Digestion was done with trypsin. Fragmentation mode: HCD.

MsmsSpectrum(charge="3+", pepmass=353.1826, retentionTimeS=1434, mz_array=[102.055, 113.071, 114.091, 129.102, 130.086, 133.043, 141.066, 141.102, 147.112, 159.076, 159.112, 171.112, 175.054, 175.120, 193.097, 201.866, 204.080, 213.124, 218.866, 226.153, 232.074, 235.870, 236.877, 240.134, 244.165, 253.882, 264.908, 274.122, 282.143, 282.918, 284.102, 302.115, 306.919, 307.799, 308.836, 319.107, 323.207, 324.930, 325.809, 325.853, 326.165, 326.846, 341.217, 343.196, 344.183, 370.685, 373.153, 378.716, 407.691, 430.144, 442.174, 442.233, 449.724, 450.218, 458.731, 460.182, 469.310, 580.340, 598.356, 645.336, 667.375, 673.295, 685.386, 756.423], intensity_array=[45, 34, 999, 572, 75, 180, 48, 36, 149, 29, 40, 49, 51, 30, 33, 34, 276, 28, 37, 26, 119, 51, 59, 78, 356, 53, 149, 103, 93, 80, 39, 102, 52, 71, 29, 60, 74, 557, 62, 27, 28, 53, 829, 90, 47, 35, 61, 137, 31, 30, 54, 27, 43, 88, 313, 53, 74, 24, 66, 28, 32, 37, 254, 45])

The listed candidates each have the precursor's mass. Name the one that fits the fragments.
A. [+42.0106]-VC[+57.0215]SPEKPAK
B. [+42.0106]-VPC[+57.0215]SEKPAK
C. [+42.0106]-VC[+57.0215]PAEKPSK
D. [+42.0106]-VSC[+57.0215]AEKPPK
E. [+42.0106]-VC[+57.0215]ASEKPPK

E, [+42.0106]-VC[+57.0215]ASEKPPK. How many b and y ions does each candidate match? 5 for A, 2 for B, 5 for C, 9 for D and 15 for E.

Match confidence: almost certain, 99%
Matched peaks:
102.055	imm E
114.091	a1
129.102	y1-H2O
130.086	y1-NH3
133.043	imm C(cam)
141.066	AS-H2O internal
147.112	y1
159.076	AS internal
171.112	y3++
204.080	C[+57.0215]A-CO internal
226.153	y2-H2O
232.074	C[+57.0215]A internal
244.165	y2
274.122	a2
284.102	b2-H2O
302.115	b2
319.107	C[+57.0215]AS internal
323.207	y3-H2O
341.217	y3
343.196	y6++
373.153	b3
378.716	y7++
407.691	b7++
442.174	b4-H2O
449.724	y8-H2O++
450.218	y8-NH3++
458.731	y8++
460.182	b4
469.310	y4
580.340	y5-H2O
598.356	y5
667.375	y6-H2O
685.386	y6
756.423	y7